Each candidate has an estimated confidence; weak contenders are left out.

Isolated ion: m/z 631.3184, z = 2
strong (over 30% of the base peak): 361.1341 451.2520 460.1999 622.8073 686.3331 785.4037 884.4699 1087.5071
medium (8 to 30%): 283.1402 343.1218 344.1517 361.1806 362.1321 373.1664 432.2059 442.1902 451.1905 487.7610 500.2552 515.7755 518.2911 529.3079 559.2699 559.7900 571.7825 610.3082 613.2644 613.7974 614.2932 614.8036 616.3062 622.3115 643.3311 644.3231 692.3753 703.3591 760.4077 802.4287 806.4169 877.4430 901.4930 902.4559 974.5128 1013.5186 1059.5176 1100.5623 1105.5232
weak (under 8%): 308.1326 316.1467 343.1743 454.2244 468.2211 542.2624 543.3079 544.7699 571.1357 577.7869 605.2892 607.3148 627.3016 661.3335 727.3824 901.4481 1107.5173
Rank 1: SGSEVVWRGER (almost certain, 99%)
PTMs: none
Calculated mass: 1260.6211 Da
Share of listed intensity explained: 63%
Bond coverage: 6 of 10
Taxon: Mycobacterium phage
Neutral mass: 1260.622 Da
Order taken from the database: S1-S3, W7-R8, G9-E10
Annotation: 316.1467: internal-SEV; 343.1218: b_4-H2O; 343.1743: y_3-H2O; 344.1517: y_3-NH3; 361.1341: b_4; 361.1806: y_3; 432.2059: a_5; 442.1902: b_5-H2O; 451.2520: y_7++; 460.1999: b_5; 500.2552: y_4-NH3; 515.7755: y_8++; 559.2699: b_6; 622.3115: precursor-H2O++; 622.8073: precursor-NH3++; 686.3331: y_5-NH3; 703.3591: y_5; 785.4037: y_6-NH3; 802.4287: y_6; 884.4699: y_7-NH3; 901.4481: b_8; 901.4930: y_7; 1013.5186: y_8-NH3; 1059.5176: a_10; 1087.5071: b_10

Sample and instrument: The sample was taken from Mycobacterium phage Bxb1. Sample conditions: material: purified phage particles; extract: SDS lysate, S-trap tryptic digest. Peptides were generated by digestion with trypsin. MS used: timsTOF Pro 2.